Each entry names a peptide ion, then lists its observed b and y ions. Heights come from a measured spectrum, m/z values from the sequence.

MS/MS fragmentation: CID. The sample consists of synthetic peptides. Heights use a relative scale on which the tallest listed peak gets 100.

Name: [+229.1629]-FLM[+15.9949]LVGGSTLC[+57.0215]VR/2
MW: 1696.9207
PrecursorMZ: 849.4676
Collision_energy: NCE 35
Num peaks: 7
377.239 100 b1
490.323 100 b2
637.358 50 b3
750.442 100 b4
792.403 50 y7
948.493 100 y9
1061.577 50 y10

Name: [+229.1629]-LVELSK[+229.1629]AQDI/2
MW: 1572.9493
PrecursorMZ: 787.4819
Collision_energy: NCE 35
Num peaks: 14
343.254 26 b1
442.323 17 b2
564.873 26 b6++
571.365 37 b3
600.392 29 b7++
664.421 37 b8++
684.449 20 b4
721.935 100 b9++
771.481 14 b5
803.482 3 y5
890.514 9 y6
1003.599 9 y7
1132.641 9 y8
1231.710 11 y9

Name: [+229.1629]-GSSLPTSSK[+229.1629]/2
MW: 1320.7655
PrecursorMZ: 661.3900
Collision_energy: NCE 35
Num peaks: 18
287.192 5 b1
374.224 7 b2
374.724 2 y5++
376.276 22 y1
431.266 2 y6++
461.256 29 b3
463.308 10 y2
474.782 2 y7++
518.298 2 y8++
550.340 12 y3
574.340 68 b4
748.440 100 y5
772.440 5 b6
859.472 5 b7
861.524 10 y6
946.504 5 b8
948.556 7 y7
1035.588 7 y8

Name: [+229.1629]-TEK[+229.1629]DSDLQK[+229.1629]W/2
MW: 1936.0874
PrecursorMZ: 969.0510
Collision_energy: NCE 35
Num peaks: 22
331.218 2 b1
459.766 2 y5++
460.260 8 b2
562.355 11 y2
567.806 5 b6++
624.348 2 b7++
688.377 3 b8++
690.414 8 y3
739.424 27 y8++
803.498 91 y4
817.518 13 b3
867.006 100 b9++
918.525 7 y5
932.545 72 b4
1005.557 55 y6
1019.577 3 b5
1120.584 9 y7
1134.604 89 b6
1247.688 7 b7
1375.747 11 b8
1477.842 7 y8
1606.884 3 y9

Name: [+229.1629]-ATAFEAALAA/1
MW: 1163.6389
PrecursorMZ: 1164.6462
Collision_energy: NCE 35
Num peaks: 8
402.255 2 b2
473.292 5 b3
620.361 8 b4
749.403 27 b5
820.440 38 b6
891.477 88 b7
1004.561 100 b8
1075.599 83 b9

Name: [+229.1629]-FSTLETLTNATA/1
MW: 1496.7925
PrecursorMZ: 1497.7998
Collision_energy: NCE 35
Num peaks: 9
565.318 26 b3
678.402 35 b4
807.445 100 b5
908.493 81 b6
1021.577 65 b7
1122.624 42 b8
1236.667 32 b9
1307.704 42 b10
1408.752 10 b11

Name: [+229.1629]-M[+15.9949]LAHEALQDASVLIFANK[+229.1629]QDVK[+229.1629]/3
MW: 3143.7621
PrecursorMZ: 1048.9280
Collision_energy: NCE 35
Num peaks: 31
376.276 38 y1
475.344 50 y2
595.369 12 y6++
627.821 12 b9++
698.386 25 b4
704.422 12 y8++
760.964 12 y9++
812.932 25 b13++
817.506 12 y10++
827.428 25 b5
898.465 25 b6
910.556 12 y12++
943.008 12 b15++
946.074 50 y13++
978.527 12 b16++
1003.588 50 y14++
1011.549 25 b7
1124.159 12 y16++
1159.678 50 y17++
1189.730 25 y6
1224.199 25 y18++
1254.635 25 b9
1260.768 12 y7
1278.206 12 b19++
1292.729 50 y19++
1328.247 25 y20++
1335.720 100 b20++
1384.789 25 y21++
1385.254 50 b21++
1407.836 38 y8
1511.773 25 b12

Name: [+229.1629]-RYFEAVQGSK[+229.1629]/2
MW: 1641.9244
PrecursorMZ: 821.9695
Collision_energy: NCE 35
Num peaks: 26
374.232 4 y5++
376.276 100 y1
386.271 46 b1
409.750 4 y6++
448.745 5 b5++
463.308 18 y2
498.279 4 b6++
520.329 84 y3
549.335 26 b2
562.309 5 b7++
590.819 7 b8++
629.337 4 y9++
634.335 7 b9++
648.388 96 y4
696.403 49 b3
747.456 40 y5
818.493 7 y6
825.446 28 b4
896.483 25 b5
947.536 12 y7
995.551 56 b6
1094.604 40 y8
1123.610 74 b7
1180.631 25 b8
1257.668 96 y9
1267.663 47 b9

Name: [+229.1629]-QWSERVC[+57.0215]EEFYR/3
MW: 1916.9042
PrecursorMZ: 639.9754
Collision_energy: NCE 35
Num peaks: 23
338.182 3 y2
358.229 13 b1
372.172 1 y5++
452.187 3 y6++
458.746 23 b5++
485.251 26 y3
501.721 3 y7++
508.280 4 b6++
544.308 13 b2
579.772 45 y8++
588.295 8 b7++
614.293 29 y4
631.340 23 b3
652.816 26 b8++
687.809 7 y10++
717.338 100 b9++
743.336 16 y5
760.383 20 b4
780.849 32 y11++
790.872 93 b10++
872.404 59 b11++
903.367 26 y6
1002.435 15 y7

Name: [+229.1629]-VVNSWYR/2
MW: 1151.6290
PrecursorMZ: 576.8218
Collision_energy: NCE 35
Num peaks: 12
175.119 21 y1
329.239 43 b1
338.182 6 y2
428.307 26 b2
524.262 13 y3
542.350 45 b3
611.294 30 y4
629.382 79 b4
725.337 32 y5
815.461 100 b5
824.405 98 y6
978.525 51 b6

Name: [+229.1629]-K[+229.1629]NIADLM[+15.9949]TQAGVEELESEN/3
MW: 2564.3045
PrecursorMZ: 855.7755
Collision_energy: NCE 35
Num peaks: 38
262.103 1 y2
294.218 1 b1++
349.135 7 y3
351.239 1 b2++
407.781 4 b3++
443.300 11 b4++
478.178 5 y4
500.813 29 b5++
557.355 16 b6++
587.428 5 b1
591.262 8 y5
630.873 27 b7++
681.397 17 b8++
701.471 6 b2
720.305 11 y6
745.426 77 b9++
780.945 75 b10++
809.455 49 b11++
814.555 11 b3
858.990 23 b12++
885.592 7 b4
923.511 55 b13++
948.416 7 y8
988.032 72 b14++
1000.619 8 b5
1005.437 15 y9
1044.574 66 b15++
1076.474 18 y10
1109.095 100 b16++
1113.703 7 b6
1152.611 23 b17++
1204.533 12 y11
1217.133 9 b18++
1260.739 2 b7
1305.580 7 y12
1452.616 1 y13
1565.700 1 y14
1680.727 2 y15